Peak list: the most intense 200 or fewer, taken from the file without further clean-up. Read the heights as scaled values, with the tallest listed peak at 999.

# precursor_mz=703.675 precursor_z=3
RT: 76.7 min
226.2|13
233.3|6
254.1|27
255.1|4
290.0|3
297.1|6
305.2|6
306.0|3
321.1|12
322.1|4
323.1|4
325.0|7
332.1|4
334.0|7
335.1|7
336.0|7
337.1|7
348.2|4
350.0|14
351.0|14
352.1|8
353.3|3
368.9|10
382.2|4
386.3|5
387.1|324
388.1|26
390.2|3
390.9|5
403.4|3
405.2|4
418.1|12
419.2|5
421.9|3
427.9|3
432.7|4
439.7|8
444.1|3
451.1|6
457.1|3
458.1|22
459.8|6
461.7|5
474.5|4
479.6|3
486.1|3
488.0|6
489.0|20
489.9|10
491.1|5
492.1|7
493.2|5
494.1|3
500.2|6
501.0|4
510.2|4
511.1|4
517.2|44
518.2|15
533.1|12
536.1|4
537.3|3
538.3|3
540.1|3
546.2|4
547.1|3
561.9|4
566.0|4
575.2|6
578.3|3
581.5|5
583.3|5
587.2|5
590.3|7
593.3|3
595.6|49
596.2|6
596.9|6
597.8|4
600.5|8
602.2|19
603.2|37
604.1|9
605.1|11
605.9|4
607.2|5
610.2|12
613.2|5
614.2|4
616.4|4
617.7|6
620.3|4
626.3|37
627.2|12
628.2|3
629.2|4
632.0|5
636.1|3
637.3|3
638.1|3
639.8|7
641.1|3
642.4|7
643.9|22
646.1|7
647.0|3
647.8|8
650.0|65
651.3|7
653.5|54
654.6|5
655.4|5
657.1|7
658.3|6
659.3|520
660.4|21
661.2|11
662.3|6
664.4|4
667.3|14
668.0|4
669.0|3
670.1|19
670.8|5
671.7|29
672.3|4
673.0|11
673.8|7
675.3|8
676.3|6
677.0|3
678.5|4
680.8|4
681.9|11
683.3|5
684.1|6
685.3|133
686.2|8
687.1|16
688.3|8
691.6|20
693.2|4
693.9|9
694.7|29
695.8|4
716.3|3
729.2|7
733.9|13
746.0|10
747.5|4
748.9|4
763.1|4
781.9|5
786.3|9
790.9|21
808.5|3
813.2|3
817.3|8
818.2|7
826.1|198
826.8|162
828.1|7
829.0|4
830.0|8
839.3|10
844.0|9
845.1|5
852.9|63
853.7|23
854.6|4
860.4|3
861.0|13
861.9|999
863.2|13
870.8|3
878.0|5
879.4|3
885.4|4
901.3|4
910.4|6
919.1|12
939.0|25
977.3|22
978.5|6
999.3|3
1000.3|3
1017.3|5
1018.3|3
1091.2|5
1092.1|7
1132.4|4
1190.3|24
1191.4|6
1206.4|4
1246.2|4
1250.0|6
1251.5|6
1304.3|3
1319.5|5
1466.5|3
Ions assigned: 387.1 y4; 388.1 y4+i; 458.1 y5; 595.6 b9^2; 790.9 b12^2; 826.1 b13^2; 852.9 b14-H2O^2; 861.9 b14^2; 939.0 b16^2; 977.3 b7; 978.5 b7+i; 1190.3 b9; 1191.4 b9+i
Match: (tmtpro)-NVSTGDVNVEM(ox)NAAPGVD
Probability: 90%
Modified residues: a TMTpro tag on the N-terminus and oxidation on M11
Elemental formula: C80[13C]7H142N22[15N]2O34S
Bonds covered: 6 of 17
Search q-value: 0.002
From protein: Keratin, type I cytoskeletal 10 (KRT10, P13645)
Protein's organism: Homo sapiens
Neutral mass: 2108.003 Da
Peptide ends: one end was not made by the enzyme
Order not shown by the fragments: N1-V7, N8-V9, E10-N12, P15-G16, V17-D18

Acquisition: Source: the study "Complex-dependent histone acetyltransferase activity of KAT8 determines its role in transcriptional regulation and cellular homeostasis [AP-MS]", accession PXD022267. The biological source of the sample is Homo sapiens. Experimental condition: strain: THP-1; material: cells, anti-FLAG immunoprecipitate; treatment: anti-FLAG pull-down; mixed bait: parental, FLAG-KANSL2, FLAG-KANSL3, FLAG-KAT8. enzyme=trypsin. Acquired on Orbitrap Fusion Lumos with CID. MS2 resolution: low (0.5 m/z tolerance).